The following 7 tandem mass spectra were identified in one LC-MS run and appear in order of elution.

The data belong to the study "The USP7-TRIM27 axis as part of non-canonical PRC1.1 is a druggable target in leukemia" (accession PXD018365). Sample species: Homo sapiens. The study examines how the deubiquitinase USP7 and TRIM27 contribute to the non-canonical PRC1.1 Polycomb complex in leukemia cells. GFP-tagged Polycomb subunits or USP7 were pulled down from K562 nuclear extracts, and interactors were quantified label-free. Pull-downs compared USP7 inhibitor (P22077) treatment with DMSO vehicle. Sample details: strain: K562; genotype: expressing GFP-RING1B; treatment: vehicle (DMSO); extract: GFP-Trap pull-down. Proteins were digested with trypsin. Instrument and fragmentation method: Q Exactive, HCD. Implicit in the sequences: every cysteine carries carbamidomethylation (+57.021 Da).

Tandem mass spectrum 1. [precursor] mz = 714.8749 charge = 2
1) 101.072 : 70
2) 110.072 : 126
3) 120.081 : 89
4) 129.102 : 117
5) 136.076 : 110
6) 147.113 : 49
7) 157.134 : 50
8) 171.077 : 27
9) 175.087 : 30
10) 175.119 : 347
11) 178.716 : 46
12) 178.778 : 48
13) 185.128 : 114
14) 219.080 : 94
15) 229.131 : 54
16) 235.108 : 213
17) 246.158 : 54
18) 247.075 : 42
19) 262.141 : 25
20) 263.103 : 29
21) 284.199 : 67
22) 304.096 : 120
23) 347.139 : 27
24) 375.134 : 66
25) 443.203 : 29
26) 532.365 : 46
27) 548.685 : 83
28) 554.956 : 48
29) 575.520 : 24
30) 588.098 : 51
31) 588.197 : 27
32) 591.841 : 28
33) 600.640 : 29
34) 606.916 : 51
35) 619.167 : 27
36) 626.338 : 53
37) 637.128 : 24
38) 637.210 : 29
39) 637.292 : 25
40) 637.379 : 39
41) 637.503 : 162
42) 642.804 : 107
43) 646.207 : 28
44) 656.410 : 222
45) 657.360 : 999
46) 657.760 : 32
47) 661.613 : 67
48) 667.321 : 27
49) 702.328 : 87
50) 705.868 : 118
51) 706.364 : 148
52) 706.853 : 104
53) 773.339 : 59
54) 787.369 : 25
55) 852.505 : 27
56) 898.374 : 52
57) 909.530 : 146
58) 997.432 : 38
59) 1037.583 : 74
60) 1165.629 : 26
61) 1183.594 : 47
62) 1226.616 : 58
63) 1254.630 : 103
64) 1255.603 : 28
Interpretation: DMGAQGGRPSLIAR
Confidence: 0.99
Bond coverage: 7 of 13 | Taxon: Homo sapiens | Neutral mass: 1427.735 Da
Peaks accounted for:
1) 101.072 : 70 = imm Q
2) 110.072 : 126 = ?
3) 120.081 : 89 = ?
4) 129.102 : 117 = ?
5) 136.076 : 110 = ?
6) 147.113 : 49 = ?
7) 157.134 : 50 = IA-CO internal
8) 171.077 : 27 = ?
9) 175.087 : 30 = ?
10) 175.119 : 347 = y1
11) 178.716 : 46 = ?
12) 178.778 : 48 = ?
13) 185.128 : 114 = IA internal
14) 219.080 : 94 = a2
15) 229.131 : 54 = y2-NH3
16) 235.108 : 213 = ?
17) 246.158 : 54 = y2
18) 247.075 : 42 = b2
19) 262.141 : 25 = ?
20) 263.103 : 29 = ?
21) 284.199 : 67 = ?
22) 304.096 : 120 = b3
23) 347.139 : 27 = a4
24) 375.134 : 66 = b4
25) 443.203 : 29 = ?
26) 532.365 : 46 = ?
27) 548.685 : 83 = ?
28) 554.956 : 48 = ?
29) 575.520 : 24 = ?
30) 588.098 : 51 = ?
31) 588.197 : 27 = ?
32) 591.841 : 28 = y12++
33) 600.640 : 29 = ?
34) 606.916 : 51 = ?
35) 619.167 : 27 = ?
36) 626.338 : 53 = ?
37) 637.128 : 24 = ?
38) 637.210 : 29 = ?
39) 637.292 : 25 = ?
40) 637.379 : 39 = ?
41) 637.503 : 162 = ?
42) 642.804 : 107 = ?
43) 646.207 : 28 = ?
44) 656.410 : 222 = y6
45) 657.360 : 999 = y13++
46) 657.760 : 32 = ?
47) 661.613 : 67 = ?
48) 667.321 : 27 = ?
49) 702.328 : 87 = ?
50) 705.868 : 118 = precursor-H2O++
51) 706.364 : 148 = precursor-NH3++
52) 706.853 : 104 = ?
53) 773.339 : 59 = b8
54) 787.369 : 25 = ?
55) 852.505 : 27 = y8-NH3
56) 898.374 : 52 = ?
57) 909.530 : 146 = y9-NH3
58) 997.432 : 38 = ?
59) 1037.583 : 74 = y10-NH3
60) 1165.629 : 26 = ?
61) 1183.594 : 47 = b12
62) 1226.616 : 58 = ?
63) 1254.630 : 103 = b13
64) 1255.603 : 28 = ?

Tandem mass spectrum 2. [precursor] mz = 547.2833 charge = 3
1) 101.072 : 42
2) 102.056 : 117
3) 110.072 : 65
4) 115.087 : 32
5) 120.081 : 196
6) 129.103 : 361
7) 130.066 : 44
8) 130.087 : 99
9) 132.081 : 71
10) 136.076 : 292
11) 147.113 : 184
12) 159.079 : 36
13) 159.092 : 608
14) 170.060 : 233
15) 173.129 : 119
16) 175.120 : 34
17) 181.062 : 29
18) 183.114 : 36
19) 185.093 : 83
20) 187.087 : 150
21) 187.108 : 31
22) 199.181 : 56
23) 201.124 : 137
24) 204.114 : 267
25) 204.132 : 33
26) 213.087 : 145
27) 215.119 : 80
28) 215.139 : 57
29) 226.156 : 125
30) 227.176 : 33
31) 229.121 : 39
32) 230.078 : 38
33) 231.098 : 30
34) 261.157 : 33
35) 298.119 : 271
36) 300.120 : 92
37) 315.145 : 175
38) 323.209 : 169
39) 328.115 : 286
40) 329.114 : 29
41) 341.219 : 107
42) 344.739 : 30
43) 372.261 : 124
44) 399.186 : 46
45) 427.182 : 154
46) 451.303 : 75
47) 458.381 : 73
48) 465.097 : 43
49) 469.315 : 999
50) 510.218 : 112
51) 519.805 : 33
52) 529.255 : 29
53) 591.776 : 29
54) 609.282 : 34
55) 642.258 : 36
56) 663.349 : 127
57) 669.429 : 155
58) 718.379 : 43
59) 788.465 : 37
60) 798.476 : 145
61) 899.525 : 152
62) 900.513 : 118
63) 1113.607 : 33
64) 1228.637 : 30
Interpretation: WQPDDVTESLPPKK
Confidence: 0.99
Bond coverage: 10 of 13 | Taxon: Homo sapiens | Neutral mass: 1638.828 Da
Peaks accounted for:
1) 101.072 : 42 = imm Q
2) 102.056 : 117 = imm E
3) 110.072 : 65 = ?
4) 115.087 : 32 = ?
5) 120.081 : 196 = ?
6) 129.103 : 361 = y1-H2O
7) 130.066 : 44 = ?
8) 130.087 : 99 = y1-NH3
9) 132.081 : 71 = ?
10) 136.076 : 292 = ?
11) 147.113 : 184 = y1
12) 159.079 : 36 = ?
13) 159.092 : 608 = imm W
14) 170.060 : 233 = ?
15) 173.129 : 119 = VT-CO internal
16) 175.120 : 34 = ?
17) 181.062 : 29 = ?
18) 183.114 : 36 = VT-H2O internal
19) 185.093 : 83 = PD-CO internal
20) 187.087 : 150 = ?
21) 187.108 : 31 = ?
22) 199.181 : 56 = ?
23) 201.124 : 137 = VT internal
24) 204.114 : 267 = ?
25) 204.132 : 33 = ?
26) 213.087 : 145 = PD internal
27) 215.119 : 80 = ?
28) 215.139 : 57 = ?
29) 226.156 : 125 = PK internal
30) 227.176 : 33 = ?
31) 229.121 : 39 = ?
32) 230.078 : 38 = ?
33) 231.098 : 30 = TE internal
34) 261.157 : 33 = ?
35) 298.119 : 271 = b2-NH3
36) 300.120 : 92 = ?
37) 315.145 : 175 = b2
38) 323.209 : 169 = PPK internal
39) 328.115 : 286 = PDD internal
40) 329.114 : 29 = ?
41) 341.219 : 107 = ?
42) 344.739 : 30 = ?
43) 372.261 : 124 = y3
44) 399.186 : 46 = ?
45) 427.182 : 154 = PDDV internal
46) 451.303 : 75 = y4-H2O
47) 458.381 : 73 = ?
48) 465.097 : 43 = ?
49) 469.315 : 999 = y4
50) 510.218 : 112 = ?
51) 519.805 : 33 = ?
52) 529.255 : 29 = ?
53) 591.776 : 29 = ?
54) 609.282 : 34 = ?
55) 642.258 : 36 = b5
56) 663.349 : 127 = y12++
57) 669.429 : 155 = y6
58) 718.379 : 43 = y13-H2O++
59) 788.465 : 37 = ?
60) 798.476 : 145 = y7
61) 899.525 : 152 = y8
62) 900.513 : 118 = ?
63) 1113.607 : 33 = y10
64) 1228.637 : 30 = y11

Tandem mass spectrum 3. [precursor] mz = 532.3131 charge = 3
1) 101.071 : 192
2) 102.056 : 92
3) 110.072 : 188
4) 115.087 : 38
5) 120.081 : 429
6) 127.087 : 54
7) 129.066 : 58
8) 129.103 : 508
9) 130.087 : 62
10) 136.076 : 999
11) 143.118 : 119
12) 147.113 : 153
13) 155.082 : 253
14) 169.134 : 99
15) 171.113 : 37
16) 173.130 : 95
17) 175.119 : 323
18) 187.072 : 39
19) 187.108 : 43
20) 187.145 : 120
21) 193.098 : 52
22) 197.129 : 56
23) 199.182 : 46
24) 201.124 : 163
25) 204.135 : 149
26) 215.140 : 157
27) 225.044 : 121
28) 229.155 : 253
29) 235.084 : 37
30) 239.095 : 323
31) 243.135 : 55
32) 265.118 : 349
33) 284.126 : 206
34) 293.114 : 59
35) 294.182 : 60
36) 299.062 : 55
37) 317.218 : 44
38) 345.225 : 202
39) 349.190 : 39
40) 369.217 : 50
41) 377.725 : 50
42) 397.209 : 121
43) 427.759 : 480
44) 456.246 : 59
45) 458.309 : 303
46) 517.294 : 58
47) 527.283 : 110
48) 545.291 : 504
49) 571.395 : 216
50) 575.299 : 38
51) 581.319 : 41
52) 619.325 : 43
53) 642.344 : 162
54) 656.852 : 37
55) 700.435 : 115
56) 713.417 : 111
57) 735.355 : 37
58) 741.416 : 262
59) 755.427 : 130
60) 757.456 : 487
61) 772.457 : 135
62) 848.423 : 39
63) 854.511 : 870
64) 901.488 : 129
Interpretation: KISSEPVPGEIIAVR
Confidence: 0.99
Bond coverage: 9 of 14 | Taxon: Homo sapiens | Neutral mass: 1593.917 Da
Peaks accounted for:
1) 101.071 : 192 = ?
2) 102.056 : 92 = imm E
3) 110.072 : 188 = ?
4) 115.087 : 38 = ?
5) 120.081 : 429 = ?
6) 127.087 : 54 = ?
7) 129.066 : 58 = ?
8) 129.103 : 508 = ?
9) 130.087 : 62 = ?
10) 136.076 : 999 = ?
11) 143.118 : 119 = ?
12) 147.113 : 153 = ?
13) 155.082 : 253 = ?
14) 169.134 : 99 = ?
15) 171.113 : 37 = ?
16) 173.130 : 95 = ?
17) 175.119 : 323 = y1
18) 187.072 : 39 = ?
19) 187.108 : 43 = ?
20) 187.145 : 120 = ?
21) 193.098 : 52 = ?
22) 197.129 : 56 = ?
23) 199.182 : 46 = ?
24) 201.124 : 163 = ?
25) 204.135 : 149 = ?
26) 215.140 : 157 = ?
27) 225.044 : 121 = ?
28) 229.155 : 253 = ?
29) 235.084 : 37 = ?
30) 239.095 : 323 = ?
31) 243.135 : 55 = ?
32) 265.118 : 349 = ?
33) 284.126 : 206 = PGE internal
34) 293.114 : 59 = ?
35) 294.182 : 60 = PVP internal
36) 299.062 : 55 = ?
37) 317.218 : 44 = ?
38) 345.225 : 202 = y3
39) 349.190 : 39 = ?
40) 369.217 : 50 = ?
41) 377.725 : 50 = ?
42) 397.209 : 121 = PGEI internal
43) 427.759 : 480 = y8++
44) 456.246 : 59 = ?
45) 458.309 : 303 = y4
46) 517.294 : 58 = ?
47) 527.283 : 110 = b5-H2O
48) 545.291 : 504 = b5
49) 571.395 : 216 = y5
50) 575.299 : 38 = ?
51) 581.319 : 41 = ?
52) 619.325 : 43 = ?
53) 642.344 : 162 = b6
54) 656.852 : 37 = ?
55) 700.435 : 115 = y6
56) 713.417 : 111 = a7
57) 735.355 : 37 = ?
58) 741.416 : 262 = b7
59) 755.427 : 130 = ?
60) 757.456 : 487 = y7
61) 772.457 : 135 = ?
62) 848.423 : 39 = ?
63) 854.511 : 870 = y8
64) 901.488 : 129 = ?

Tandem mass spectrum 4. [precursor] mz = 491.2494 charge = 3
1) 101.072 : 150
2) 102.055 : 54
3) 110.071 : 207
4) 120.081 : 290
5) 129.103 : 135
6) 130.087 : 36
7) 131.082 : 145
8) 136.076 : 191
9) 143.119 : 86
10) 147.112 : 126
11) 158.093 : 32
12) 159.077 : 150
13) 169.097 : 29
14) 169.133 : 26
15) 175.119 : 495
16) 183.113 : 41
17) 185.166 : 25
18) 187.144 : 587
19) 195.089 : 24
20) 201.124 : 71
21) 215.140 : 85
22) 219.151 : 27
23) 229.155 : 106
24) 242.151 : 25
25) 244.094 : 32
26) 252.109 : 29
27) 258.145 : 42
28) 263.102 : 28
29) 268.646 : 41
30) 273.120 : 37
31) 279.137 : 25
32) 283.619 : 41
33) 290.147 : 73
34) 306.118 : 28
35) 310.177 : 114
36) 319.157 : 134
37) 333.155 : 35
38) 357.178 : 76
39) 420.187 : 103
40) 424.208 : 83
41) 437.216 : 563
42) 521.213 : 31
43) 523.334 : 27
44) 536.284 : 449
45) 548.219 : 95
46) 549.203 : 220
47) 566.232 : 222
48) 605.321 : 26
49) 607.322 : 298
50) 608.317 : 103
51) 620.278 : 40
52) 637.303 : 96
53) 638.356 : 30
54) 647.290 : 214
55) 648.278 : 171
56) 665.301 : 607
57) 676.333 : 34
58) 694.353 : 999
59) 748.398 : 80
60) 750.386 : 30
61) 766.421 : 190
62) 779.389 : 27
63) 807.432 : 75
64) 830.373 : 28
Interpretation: QGHGGEVISAVFDR
Confidence: 0.99
Bond coverage: 8 of 13 | Taxon: Homo sapiens | Neutral mass: 1470.726 Da
Peaks accounted for:
1) 101.072 : 150 = a1
2) 102.055 : 54 = imm E
3) 110.071 : 207 = imm H
4) 120.081 : 290 = imm F
5) 129.103 : 135 = ?
6) 130.087 : 36 = ?
7) 131.082 : 145 = SA-CO internal
8) 136.076 : 191 = ?
9) 143.119 : 86 = ?
10) 147.112 : 126 = ?
11) 158.093 : 32 = a2
12) 159.077 : 150 = SA internal
13) 169.097 : 29 = ?
14) 169.133 : 26 = ?
15) 175.119 : 495 = y1
16) 183.113 : 41 = IS-H2O internal
17) 185.166 : 25 = ?
18) 187.144 : 587 = ?
19) 195.089 : 24 = GH internal
20) 201.124 : 71 = IS internal
21) 215.140 : 85 = ?
22) 219.151 : 27 = ?
23) 229.155 : 106 = ?
24) 242.151 : 25 = ?
25) 244.094 : 32 = GGE internal
26) 252.109 : 29 = GHG internal
27) 258.145 : 42 = SAV internal
28) 263.102 : 28 = FD internal
29) 268.646 : 41 = y4++
30) 273.120 : 37 = y2-NH3
31) 279.137 : 25 = ?
32) 283.619 : 41 = b6++
33) 290.147 : 73 = y2
34) 306.118 : 28 = b3-NH3
35) 310.177 : 114 = ?
36) 319.157 : 134 = ?
37) 333.155 : 35 = b7++
38) 357.178 : 76 = ?
39) 420.187 : 103 = y3-NH3
40) 424.208 : 83 = b9-H2O++
41) 437.216 : 563 = y3
42) 521.213 : 31 = ?
43) 523.334 : 27 = ?
44) 536.284 : 449 = y4
45) 548.219 : 95 = b6-H2O
46) 549.203 : 220 = b6-NH3
47) 566.232 : 222 = b6
48) 605.321 : 26 = ?
49) 607.322 : 298 = y5
50) 608.317 : 103 = ?
51) 620.278 : 40 = ?
52) 637.303 : 96 = a7
53) 638.356 : 30 = ?
54) 647.290 : 214 = b7-H2O
55) 648.278 : 171 = b7-NH3
56) 665.301 : 607 = b7
57) 676.333 : 34 = ?
58) 694.353 : 999 = y6
59) 748.398 : 80 = ?
60) 750.386 : 30 = ?
61) 766.421 : 190 = ?
62) 779.389 : 27 = ?
63) 807.432 : 75 = y7
64) 830.373 : 28 = ?

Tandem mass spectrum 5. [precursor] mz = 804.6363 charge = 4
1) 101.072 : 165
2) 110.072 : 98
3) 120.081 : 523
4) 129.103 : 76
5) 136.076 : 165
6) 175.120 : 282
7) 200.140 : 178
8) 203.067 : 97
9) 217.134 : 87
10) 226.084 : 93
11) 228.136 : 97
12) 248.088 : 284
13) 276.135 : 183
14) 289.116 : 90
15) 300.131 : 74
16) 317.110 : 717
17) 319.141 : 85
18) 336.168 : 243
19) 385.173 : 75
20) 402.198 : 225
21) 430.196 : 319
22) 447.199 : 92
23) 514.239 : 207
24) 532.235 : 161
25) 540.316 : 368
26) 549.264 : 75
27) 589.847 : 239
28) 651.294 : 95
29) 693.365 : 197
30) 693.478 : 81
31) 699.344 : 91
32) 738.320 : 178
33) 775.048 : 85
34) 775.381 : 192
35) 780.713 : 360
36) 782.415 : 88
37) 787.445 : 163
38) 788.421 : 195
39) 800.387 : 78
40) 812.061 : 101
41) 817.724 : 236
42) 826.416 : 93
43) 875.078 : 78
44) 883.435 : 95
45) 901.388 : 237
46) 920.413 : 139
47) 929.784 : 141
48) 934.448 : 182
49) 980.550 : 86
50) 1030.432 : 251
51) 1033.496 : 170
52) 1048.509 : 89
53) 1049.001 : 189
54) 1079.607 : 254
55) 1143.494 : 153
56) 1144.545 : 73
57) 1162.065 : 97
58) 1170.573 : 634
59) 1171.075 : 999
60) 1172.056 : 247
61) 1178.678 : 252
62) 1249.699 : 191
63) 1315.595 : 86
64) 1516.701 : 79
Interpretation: SDNLFGNQPFTQTHLSLTAIEYSHSHDR
Confidence: 0.90
Bond coverage: 13 of 27 | Taxon: Homo sapiens | Neutral mass: 3214.516 Da
Peaks accounted for:
1) 101.072 : 165 = imm Q
2) 110.072 : 98 = imm H
3) 120.081 : 523 = imm F
4) 129.103 : 76 = ?
5) 136.076 : 165 = imm Y
6) 175.120 : 282 = y1
7) 200.140 : 178 = ?
8) 203.067 : 97 = b2
9) 217.134 : 87 = ?
10) 226.084 : 93 = ?
11) 228.136 : 97 = ?
12) 248.088 : 284 = ?
13) 276.135 : 183 = ?
14) 289.116 : 90 = a3
15) 300.131 : 74 = GNQ internal
16) 317.110 : 717 = b3
17) 319.141 : 85 = FGN internal
18) 336.168 : 243 = ?
19) 385.173 : 75 = ?
20) 402.198 : 225 = a4
21) 430.196 : 319 = b4
22) 447.199 : 92 = FGNQ internal
23) 514.239 : 207 = y4
24) 532.235 : 161 = ?
25) 540.316 : 368 = ?
26) 549.264 : 75 = ?
27) 589.847 : 239 = ?
28) 651.294 : 95 = y5
29) 693.365 : 197 = ?
30) 693.478 : 81 = ?
31) 699.344 : 91 = y18+++
32) 738.320 : 178 = y6
33) 775.048 : 85 = ?
34) 775.381 : 192 = ?
35) 780.713 : 360 = y20+++
36) 782.415 : 88 = ?
37) 787.445 : 163 = ?
38) 788.421 : 195 = ?
39) 800.387 : 78 = precursor-NH3++++
40) 812.061 : 101 = ?
41) 817.724 : 236 = ?
42) 826.416 : 93 = ?
43) 875.078 : 78 = ?
44) 883.435 : 95 = y15++
45) 901.388 : 237 = y7
46) 920.413 : 139 = ?
47) 929.784 : 141 = ?
48) 934.448 : 182 = ?
49) 980.550 : 86 = ?
50) 1030.432 : 251 = y8
51) 1033.496 : 170 = ?
52) 1048.509 : 89 = y18++
53) 1049.001 : 189 = y18++ 13C
54) 1079.607 : 254 = ?
55) 1143.494 : 153 = ?
56) 1144.545 : 73 = ?
57) 1162.065 : 97 = y20-NH3++
58) 1170.573 : 634 = y20++
59) 1171.075 : 999 = y20++ 13C
60) 1172.056 : 247 = ?
61) 1178.678 : 252 = ?
62) 1249.699 : 191 = ?
63) 1315.595 : 86 = y11
64) 1516.701 : 79 = ?

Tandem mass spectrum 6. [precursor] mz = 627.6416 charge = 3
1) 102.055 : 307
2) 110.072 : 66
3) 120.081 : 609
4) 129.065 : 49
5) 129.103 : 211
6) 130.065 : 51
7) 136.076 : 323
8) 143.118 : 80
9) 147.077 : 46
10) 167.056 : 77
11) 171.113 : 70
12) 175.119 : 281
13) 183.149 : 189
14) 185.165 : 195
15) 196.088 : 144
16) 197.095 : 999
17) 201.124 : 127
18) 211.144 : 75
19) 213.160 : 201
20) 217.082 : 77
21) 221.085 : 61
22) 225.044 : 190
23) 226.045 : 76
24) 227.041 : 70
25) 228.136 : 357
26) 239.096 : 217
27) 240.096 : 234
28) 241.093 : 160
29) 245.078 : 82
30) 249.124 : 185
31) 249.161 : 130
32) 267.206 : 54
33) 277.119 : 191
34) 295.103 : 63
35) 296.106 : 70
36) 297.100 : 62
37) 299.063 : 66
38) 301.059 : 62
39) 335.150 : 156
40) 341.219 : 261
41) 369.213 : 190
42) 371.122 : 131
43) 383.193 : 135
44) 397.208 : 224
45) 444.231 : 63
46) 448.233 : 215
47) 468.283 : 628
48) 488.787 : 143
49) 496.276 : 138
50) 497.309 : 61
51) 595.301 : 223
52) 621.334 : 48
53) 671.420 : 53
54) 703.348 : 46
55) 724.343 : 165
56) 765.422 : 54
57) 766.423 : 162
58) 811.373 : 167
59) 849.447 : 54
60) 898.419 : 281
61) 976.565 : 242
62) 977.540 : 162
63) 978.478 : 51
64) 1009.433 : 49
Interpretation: VQLVGLDEESSEFICR
Confidence: 0.99
Bond coverage: 10 of 15 | Taxon: Homo sapiens | Neutral mass: 1879.903 Da
Peaks accounted for:
1) 102.055 : 307 = imm E
2) 110.072 : 66 = ?
3) 120.081 : 609 = imm F
4) 129.065 : 49 = ?
5) 129.103 : 211 = ?
6) 130.065 : 51 = ?
7) 136.076 : 323 = ?
8) 143.118 : 80 = ?
9) 147.077 : 46 = ?
10) 167.056 : 77 = ?
11) 171.113 : 70 = ?
12) 175.119 : 281 = y1
13) 183.149 : 189 = ?
14) 185.165 : 195 = ?
15) 196.088 : 144 = ?
16) 197.095 : 999 = ?
17) 201.124 : 127 = ?
18) 211.144 : 75 = ?
19) 213.160 : 201 = ?
20) 217.082 : 77 = ?
21) 221.085 : 61 = ?
22) 225.044 : 190 = ?
23) 226.045 : 76 = ?
24) 227.041 : 70 = ?
25) 228.136 : 357 = b2
26) 239.096 : 217 = ?
27) 240.096 : 234 = ?
28) 241.093 : 160 = ?
29) 245.078 : 82 = ?
30) 249.124 : 185 = ?
31) 249.161 : 130 = ?
32) 267.206 : 54 = ?
33) 277.119 : 191 = ?
34) 295.103 : 63 = ?
35) 296.106 : 70 = ?
36) 297.100 : 62 = ?
37) 299.063 : 66 = ?
38) 301.059 : 62 = ?
39) 335.150 : 156 = y2
40) 341.219 : 261 = b3
41) 369.213 : 190 = ?
42) 371.122 : 131 = ?
43) 383.193 : 135 = ?
44) 397.208 : 224 = ?
45) 444.231 : 63 = ?
46) 448.233 : 215 = y3
47) 468.283 : 628 = ?
48) 488.787 : 143 = ?
49) 496.276 : 138 = ?
50) 497.309 : 61 = b5
51) 595.301 : 223 = y4
52) 621.334 : 48 = ?
53) 671.420 : 53 = ?
54) 703.348 : 46 = ?
55) 724.343 : 165 = y5
56) 765.422 : 54 = ?
57) 766.423 : 162 = ?
58) 811.373 : 167 = y6
59) 849.447 : 54 = ?
60) 898.419 : 281 = y7
61) 976.565 : 242 = ?
62) 977.540 : 162 = ?
63) 978.478 : 51 = ?
64) 1009.433 : 49 = y8-H2O

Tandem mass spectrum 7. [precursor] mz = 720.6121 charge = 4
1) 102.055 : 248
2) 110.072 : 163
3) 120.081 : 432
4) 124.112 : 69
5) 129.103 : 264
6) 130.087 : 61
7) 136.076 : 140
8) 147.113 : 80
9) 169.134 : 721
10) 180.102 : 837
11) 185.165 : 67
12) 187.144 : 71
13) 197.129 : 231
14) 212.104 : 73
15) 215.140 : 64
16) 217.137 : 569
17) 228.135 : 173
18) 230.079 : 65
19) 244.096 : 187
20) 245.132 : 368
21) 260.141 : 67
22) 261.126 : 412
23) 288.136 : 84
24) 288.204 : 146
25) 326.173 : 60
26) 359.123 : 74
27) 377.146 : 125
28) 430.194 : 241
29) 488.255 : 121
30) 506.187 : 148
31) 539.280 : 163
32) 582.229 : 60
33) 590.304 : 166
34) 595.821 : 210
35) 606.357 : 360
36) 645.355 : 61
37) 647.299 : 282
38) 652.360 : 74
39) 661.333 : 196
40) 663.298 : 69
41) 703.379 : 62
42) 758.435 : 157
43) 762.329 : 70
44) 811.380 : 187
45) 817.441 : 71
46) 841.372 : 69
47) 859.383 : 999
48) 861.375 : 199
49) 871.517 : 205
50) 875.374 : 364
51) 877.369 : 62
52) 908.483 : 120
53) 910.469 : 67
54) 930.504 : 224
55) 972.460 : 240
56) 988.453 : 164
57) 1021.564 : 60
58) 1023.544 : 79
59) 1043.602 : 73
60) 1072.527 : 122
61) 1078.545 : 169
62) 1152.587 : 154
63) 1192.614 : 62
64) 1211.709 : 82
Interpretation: LM(+15.99)LNPQHVQLLFDNEVLPDHMTMK
Confidence: 0.90
Bond coverage: 10 of 23 | Taxon: Homo sapiens | Neutral mass: 2878.419 Da
Peaks accounted for:
1) 102.055 : 248 = imm E
2) 110.072 : 163 = imm H
3) 120.081 : 432 = imm F
4) 124.112 : 69 = ?
5) 129.103 : 264 = y1-H2O
6) 130.087 : 61 = y1-NH3
7) 136.076 : 140 = ?
8) 147.113 : 80 = y1
9) 169.134 : 721 = ?
10) 180.102 : 837 = ?
11) 185.165 : 67 = ?
12) 187.144 : 71 = ?
13) 197.129 : 231 = b2-CH4SO
14) 212.104 : 73 = ?
15) 215.140 : 64 = ?
16) 217.137 : 569 = ?
17) 228.135 : 173 = ?
18) 230.079 : 65 = ?
19) 244.096 : 187 = ?
20) 245.132 : 368 = ?
21) 260.141 : 67 = y2-H2O
22) 261.126 : 412 = b2
23) 288.136 : 84 = ?
24) 288.204 : 146 = ?
25) 326.173 : 60 = LPD internal
26) 359.123 : 74 = DNE internal
27) 377.146 : 125 = FDN internal
28) 430.194 : 241 = y7++
29) 488.255 : 121 = b4
30) 506.187 : 148 = FDNE internal
31) 539.280 : 163 = b9++
32) 582.229 : 60 = ?
33) 590.304 : 166 = PQHVQ internal
34) 595.821 : 210 = b10++
35) 606.357 : 360 = ?
36) 645.355 : 61 = ?
37) 647.299 : 282 = y5
38) 652.360 : 74 = b11++
39) 661.333 : 196 = ?
40) 663.298 : 69 = ?
41) 703.379 : 62 = ?
42) 758.435 : 157 = ?
43) 762.329 : 70 = y6
44) 811.380 : 187 = ?
45) 817.441 : 71 = ?
46) 841.372 : 69 = y7-H2O
47) 859.383 : 999 = y7
48) 861.375 : 199 = ?
49) 871.517 : 205 = ?
50) 875.374 : 364 = ?
51) 877.369 : 62 = ?
52) 908.483 : 120 = ?
53) 910.469 : 67 = ?
54) 930.504 : 224 = ?
55) 972.460 : 240 = y8
56) 988.453 : 164 = ?
57) 1021.564 : 60 = ?
58) 1023.544 : 79 = ?
59) 1043.602 : 73 = ?
60) 1072.527 : 122 = ?
61) 1078.545 : 169 = ?
62) 1152.587 : 154 = ?
63) 1192.614 : 62 = ?
64) 1211.709 : 82 = ?